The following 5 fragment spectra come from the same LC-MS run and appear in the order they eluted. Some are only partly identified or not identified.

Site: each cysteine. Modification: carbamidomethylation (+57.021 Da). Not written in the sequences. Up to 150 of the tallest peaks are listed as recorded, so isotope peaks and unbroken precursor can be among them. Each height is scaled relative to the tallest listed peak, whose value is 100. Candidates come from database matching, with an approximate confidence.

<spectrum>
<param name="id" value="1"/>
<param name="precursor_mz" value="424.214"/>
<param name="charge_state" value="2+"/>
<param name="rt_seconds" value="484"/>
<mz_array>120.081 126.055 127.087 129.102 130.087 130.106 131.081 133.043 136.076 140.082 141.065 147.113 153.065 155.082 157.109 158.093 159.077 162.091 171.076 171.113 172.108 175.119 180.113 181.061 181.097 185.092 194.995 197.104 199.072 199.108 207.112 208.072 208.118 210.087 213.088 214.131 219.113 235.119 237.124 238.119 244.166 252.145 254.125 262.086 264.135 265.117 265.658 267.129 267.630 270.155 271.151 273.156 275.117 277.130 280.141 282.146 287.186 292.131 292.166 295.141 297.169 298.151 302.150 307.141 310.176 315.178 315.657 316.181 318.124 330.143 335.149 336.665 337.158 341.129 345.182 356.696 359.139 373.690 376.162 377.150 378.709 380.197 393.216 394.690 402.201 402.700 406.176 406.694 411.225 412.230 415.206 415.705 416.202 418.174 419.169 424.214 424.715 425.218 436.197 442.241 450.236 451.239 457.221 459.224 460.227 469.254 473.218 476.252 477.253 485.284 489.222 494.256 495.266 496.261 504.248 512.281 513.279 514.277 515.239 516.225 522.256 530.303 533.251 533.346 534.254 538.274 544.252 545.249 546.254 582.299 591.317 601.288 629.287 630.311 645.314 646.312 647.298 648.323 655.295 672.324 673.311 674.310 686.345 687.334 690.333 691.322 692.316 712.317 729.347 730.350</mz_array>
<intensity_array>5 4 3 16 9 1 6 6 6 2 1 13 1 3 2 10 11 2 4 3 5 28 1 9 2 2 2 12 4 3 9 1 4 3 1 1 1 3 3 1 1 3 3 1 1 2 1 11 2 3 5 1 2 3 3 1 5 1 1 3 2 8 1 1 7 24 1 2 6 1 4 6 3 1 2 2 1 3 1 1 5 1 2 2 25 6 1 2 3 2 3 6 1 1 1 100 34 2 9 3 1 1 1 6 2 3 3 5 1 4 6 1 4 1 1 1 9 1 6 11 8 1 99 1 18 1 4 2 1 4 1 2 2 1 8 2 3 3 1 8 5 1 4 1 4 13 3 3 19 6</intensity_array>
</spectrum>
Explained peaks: y1 175.119, y2 335.149, y3 436.197, y4 533.251, y4++ 267.129, y5++ 345.182, y6++ 373.690, b2 159.077, b3 315.178, b5 513.279, b6 673.311, b6++ 337.158, y1-H2O 157.109, y1-NH3 158.093, y2-NH3 318.124, y3-NH3 419.169, y4-H2O 515.239, y4-NH3 516.225, y5-NH3 672.324, y5-NH3++ 336.665, y6-NH3 729.347, b2-H2O 141.065, b3-H2O 297.169, b3-NH3 298.151, b5-H2O 495.266, b6-H2O 655.295, a2 131.081, a3 287.186, a5 485.284, a6 645.314, prec-H2O++ 415.206, prec-NH3++ 415.705, prec++ 424.214, PT-CO internal 171.113, PT-H2O internal 181.097, PT internal 199.108, GR internal 214.131, TC internal 262.086, PTC-H2O internal 341.129, PTC internal 359.139, GRPT internal 412.230, immonium C(cam) 133.043, y4++ M+1 267.630, b3 M+1 316.181, prec++ M+1 424.715, prec++ M+2 425.218, y4 M+1 534.254, a6 M+1 646.312, b6 M+1 674.310, y6-NH3 M+1 730.350
Putative IDs:
1) TGRPTCR: 0.99
Modified residues: only the fixed ones
Matched intensity: 61%
Protein's organism: Homo sapiens

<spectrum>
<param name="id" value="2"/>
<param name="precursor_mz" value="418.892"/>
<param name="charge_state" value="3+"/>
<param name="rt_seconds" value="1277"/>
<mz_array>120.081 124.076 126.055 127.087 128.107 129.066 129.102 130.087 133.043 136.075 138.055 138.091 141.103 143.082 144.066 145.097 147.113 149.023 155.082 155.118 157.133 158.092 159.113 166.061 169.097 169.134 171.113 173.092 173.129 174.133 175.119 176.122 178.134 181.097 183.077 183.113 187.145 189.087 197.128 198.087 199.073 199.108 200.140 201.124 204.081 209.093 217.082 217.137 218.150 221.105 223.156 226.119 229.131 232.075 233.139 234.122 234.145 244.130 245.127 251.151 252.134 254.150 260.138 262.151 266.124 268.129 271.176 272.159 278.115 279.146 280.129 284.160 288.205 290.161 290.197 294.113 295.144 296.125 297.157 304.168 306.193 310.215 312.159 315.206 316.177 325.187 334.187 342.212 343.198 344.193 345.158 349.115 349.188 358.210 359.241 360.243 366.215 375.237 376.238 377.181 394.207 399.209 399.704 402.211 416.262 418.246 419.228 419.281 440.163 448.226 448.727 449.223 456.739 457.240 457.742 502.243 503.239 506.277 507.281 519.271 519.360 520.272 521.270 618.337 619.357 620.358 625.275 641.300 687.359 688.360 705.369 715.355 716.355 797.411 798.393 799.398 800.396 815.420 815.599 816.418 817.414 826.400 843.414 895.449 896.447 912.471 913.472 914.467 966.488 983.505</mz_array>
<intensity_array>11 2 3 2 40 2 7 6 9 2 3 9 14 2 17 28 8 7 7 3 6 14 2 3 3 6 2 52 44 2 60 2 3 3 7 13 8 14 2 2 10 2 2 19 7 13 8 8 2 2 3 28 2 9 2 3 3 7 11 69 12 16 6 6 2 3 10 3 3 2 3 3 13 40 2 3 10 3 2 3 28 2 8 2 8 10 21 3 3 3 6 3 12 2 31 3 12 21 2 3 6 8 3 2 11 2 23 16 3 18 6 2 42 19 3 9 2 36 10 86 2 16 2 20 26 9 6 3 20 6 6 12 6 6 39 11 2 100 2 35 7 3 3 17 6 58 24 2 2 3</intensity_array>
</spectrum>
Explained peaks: y1 175.119, y2 288.205, y3 359.241, y4 519.271, y4++ 260.138, y5 618.337, y6 687.359, y7 815.420, y8 912.471, y8++ 456.739, y9 983.505, b2 201.124, b3 272.159, b4 343.198, y1-NH3 158.092, y2-NH3 271.176, y3-NH3 342.212, y4-NH3 502.243, y7-H2O 797.411, y7-NH3 798.393, y7-H2O++ 399.209, y7-NH3++ 399.704, y8-NH3 895.449, y8-NH3++ 448.226, y9-NH3 966.488, b2-H2O 183.113, b3-H2O 254.150, b4-H2O 325.187, a2 173.129, AP-CO internal 141.103, AA internal 143.082, TA-CO internal 145.097, TA-H2O internal 155.082, AP internal 169.097, TA internal 173.092, QS(-18.01) internal 198.087, CA-CO internal 204.081, PQ internal 226.119, CA internal 232.075, TAA internal 244.130, APQ internal 297.157, CAL internal 345.158, PQS(-18.01)V internal 394.207, PQS(-18.01)VCA internal 625.275, immonium C(cam) 133.043, a2 M+1 174.133, y1 M+1 176.122, y3 M+1 360.243, y8-NH3++ M+1 448.727, y8++ M+1 457.240, y8++ M+2 457.742, y4 M+1 520.272, y4 M+2 521.270, y6 M+1 688.360, y7-NH3 M+1 799.398, y7-NH3 M+2 800.396, y7 M+1 816.418, y7 M+2 817.414, y8-NH3 M+1 896.447, y8 M+1 913.472, y8 M+2 914.467
Putative IDs:
1) VTAAPQS(-18.01)VCALR: 0.85
Modified residues: dehydration on S7
Matched intensity: 58%
Protein's organism: Homo sapiens

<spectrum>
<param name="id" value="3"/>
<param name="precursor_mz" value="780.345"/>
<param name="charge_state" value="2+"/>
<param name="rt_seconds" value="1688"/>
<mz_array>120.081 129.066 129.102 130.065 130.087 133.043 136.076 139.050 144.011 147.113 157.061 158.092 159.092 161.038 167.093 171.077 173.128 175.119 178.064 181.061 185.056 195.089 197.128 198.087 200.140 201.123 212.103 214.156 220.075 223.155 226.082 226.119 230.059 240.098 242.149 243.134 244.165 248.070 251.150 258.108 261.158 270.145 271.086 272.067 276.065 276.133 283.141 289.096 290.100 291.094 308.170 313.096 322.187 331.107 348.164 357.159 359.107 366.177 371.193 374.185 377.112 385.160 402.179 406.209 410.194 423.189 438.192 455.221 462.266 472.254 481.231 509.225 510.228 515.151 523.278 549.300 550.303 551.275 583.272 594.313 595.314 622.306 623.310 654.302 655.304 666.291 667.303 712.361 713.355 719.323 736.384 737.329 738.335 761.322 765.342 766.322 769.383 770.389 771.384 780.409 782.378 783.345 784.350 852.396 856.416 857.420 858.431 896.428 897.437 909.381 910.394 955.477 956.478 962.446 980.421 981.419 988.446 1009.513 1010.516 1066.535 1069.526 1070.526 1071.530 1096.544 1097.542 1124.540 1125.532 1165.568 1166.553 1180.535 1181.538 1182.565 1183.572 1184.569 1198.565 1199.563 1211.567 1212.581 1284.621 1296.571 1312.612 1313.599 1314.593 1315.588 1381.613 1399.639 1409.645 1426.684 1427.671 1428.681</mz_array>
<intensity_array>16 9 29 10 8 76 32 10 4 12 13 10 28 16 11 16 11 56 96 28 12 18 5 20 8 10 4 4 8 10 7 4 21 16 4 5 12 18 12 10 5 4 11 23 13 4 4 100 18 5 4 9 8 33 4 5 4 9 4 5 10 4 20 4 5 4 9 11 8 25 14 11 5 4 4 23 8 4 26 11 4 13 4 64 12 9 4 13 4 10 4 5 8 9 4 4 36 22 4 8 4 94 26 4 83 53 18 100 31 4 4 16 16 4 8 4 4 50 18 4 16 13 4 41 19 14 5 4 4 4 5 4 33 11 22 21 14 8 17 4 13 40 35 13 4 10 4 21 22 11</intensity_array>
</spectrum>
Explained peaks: y1 175.119, y2 322.187, y5 654.302, y6 783.345, y7 896.428, y8 1009.513, y9 1096.544, y10 1211.567, y11 1312.612, y12 1399.639, b2 248.070, y1-NH3 158.092, y3-NH3 406.209, y6-NH3 766.322, b2-H2O 230.059, b3-H2O 331.107, a1 133.043, a2 220.075, immonium F 120.081, y5 M+1 655.304, y6 M+1 784.350, y7 M+1 897.437, y8 M+1 1010.516, y9 M+1 1097.542, y10 M+1 1212.581
Putative IDs:
1) CSTS(+27.99)SLLEACTFR: 0.35
2) CST(+27.99)SSLLEACTFR: 0.35
3) CSTSS(+27.99)LLEACTFR: 0.15
The site of the modification is ambiguous.
Protein's organism: Homo sapiens

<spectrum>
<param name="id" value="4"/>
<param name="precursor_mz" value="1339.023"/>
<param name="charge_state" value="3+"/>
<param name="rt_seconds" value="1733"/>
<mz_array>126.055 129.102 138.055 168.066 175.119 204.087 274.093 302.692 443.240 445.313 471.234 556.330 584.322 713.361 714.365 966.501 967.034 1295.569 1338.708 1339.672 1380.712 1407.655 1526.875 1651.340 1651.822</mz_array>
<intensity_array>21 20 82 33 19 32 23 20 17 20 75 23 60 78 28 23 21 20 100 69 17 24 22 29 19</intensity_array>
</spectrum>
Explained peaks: y4 445.313, y14 1526.875, b4 471.234, b5 584.322, b6 713.361, b12 1407.655, y1-H2O 129.102, a4 443.240, b6 M+1 714.365
Putative IDs:
1) SFVHLEPMSHELPCGHTQTVQAHYILNGGTLLGLKK with an M+2 precursor: 0.25
2) SFVHLEPMSHELPCGHTQTVQAHYILN(+0.98)GGTLLGLKK with an M+1 precursor: 0.25
The 1 Da shift has two readings: isotope or deamidation.

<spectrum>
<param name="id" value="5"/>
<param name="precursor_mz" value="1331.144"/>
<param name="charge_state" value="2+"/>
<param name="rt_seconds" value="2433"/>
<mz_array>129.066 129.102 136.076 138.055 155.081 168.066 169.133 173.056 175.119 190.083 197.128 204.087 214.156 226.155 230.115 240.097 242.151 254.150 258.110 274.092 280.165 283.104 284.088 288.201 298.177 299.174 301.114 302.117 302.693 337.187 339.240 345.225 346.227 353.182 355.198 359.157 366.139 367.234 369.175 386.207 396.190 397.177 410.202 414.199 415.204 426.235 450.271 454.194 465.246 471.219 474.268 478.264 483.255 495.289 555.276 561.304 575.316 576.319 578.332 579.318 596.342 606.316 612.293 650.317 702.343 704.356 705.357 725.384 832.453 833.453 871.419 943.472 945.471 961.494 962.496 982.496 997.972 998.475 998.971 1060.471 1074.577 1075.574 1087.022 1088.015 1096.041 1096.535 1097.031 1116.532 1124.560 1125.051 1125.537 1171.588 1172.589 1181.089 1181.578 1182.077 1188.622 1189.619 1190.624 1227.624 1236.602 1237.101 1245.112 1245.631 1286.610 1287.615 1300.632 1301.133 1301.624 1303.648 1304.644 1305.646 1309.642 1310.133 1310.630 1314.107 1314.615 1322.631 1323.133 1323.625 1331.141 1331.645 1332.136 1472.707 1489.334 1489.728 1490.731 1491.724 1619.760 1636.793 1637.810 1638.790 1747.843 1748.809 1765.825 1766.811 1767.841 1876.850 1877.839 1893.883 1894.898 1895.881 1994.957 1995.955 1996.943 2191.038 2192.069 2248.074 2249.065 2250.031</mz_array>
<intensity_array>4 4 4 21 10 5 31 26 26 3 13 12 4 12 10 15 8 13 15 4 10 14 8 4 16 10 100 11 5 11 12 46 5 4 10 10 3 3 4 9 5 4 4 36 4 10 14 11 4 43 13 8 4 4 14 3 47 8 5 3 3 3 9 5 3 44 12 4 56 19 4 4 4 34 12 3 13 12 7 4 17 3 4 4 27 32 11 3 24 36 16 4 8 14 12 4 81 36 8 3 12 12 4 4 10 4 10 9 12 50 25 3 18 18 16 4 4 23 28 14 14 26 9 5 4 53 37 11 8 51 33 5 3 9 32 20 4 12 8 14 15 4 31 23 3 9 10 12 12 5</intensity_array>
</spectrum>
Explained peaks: y1 175.119, y2 288.201, y3 345.225, y4 474.268, y5 575.316, y6 704.356, y7 832.453, y8 961.494, y9 1074.577, y10 1188.622, y11 1303.648, y12 1489.728, y13 1636.793, y14 1765.825, y15 1893.883, y16 1994.957, y16++ 997.972, y18 2191.038, y18++ 1096.041, y19 2248.074, y19++ 1124.560, y20++ 1181.089, y21++ 1245.112, b1 173.056, b2 301.114, b3 414.199, b4 471.219, y8-H2O 943.472, y10-NH3 1171.588, y11-NH3 1286.610, y12-NH3 1472.707, y13-NH3 1619.760, y14-H2O 1747.843, y14-NH3 1748.809, y15-NH3 1876.850, y18-H2O++ 1087.022, y20-NH3++ 1172.589, y21-NH3++ 1236.602, b2-H2O 283.104, b2-NH3 284.088, b3-H2O 396.190, b3-NH3 397.177, b4-NH3 454.194, b6-NH3 650.317, a3 386.207, prec-NH3++ 1322.631, prec++ 1331.141, GP internal 155.081, PV-CO internal 169.133, PV internal 197.128, QL-CO internal 214.156, TQ internal 230.115, QE-H2O internal 240.097, QL internal 242.151, GPV internal 254.150, QE internal 258.110, PVT-H2O internal 280.165, PVT internal 298.177, GPVT internal 355.198, TQE internal 359.157, LGPV internal 367.234, PVTQ internal 426.235, PVTQE internal 555.276, PVTQEF internal 702.343, b2 M+1 302.117, y3 M+1 346.227, b3 M+1 415.204, y5 M+1 576.319, y6 M+1 705.357, y7 M+1 833.453, y8 M+1 962.496, y16++ M+1 998.475, y16++ M+2 998.971, y9 M+1 1075.574, y18++ M+1 1096.535, y18++ M+2 1097.031, y10 M+1 1189.619, y10 M+2 1190.624, y21-NH3++ M+1 1237.101, y11-NH3 M+1 1287.615, y11 M+1 1304.644, y11 M+2 1305.646, prec-NH3++ M+1 1323.133, prec-NH3++ M+2 1323.625, prec++ M+1 1331.645, prec++ M+2 1332.136, y12 M+1 1490.731, y12 M+2 1491.724, y13 M+1 1637.810, y15-NH3 M+1 1877.839, y15 M+1 1894.898, y16 M+1 1995.955, y16 M+2 1996.943, y19 M+1 2249.065
Putative IDs:
1) (+43.01)-EQLGPVTQEFWDNLEKETEGLR: 0.90
Modified residues: carbamylation on the N-terminus
Matched intensity: 80%
Protein's organism: Homo sapiens

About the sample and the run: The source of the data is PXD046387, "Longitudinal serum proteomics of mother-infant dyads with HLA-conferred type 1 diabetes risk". organism=Homo sapiens. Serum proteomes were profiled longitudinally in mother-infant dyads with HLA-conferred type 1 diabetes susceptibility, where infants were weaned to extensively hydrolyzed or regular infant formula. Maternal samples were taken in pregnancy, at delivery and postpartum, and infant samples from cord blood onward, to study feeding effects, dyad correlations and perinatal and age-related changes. Conditions of this sample: material: serum; clinical group: HLA-conferred type 1 diabetes risk. Digest: trypsin. Acquired on Q Exactive HF with HCD.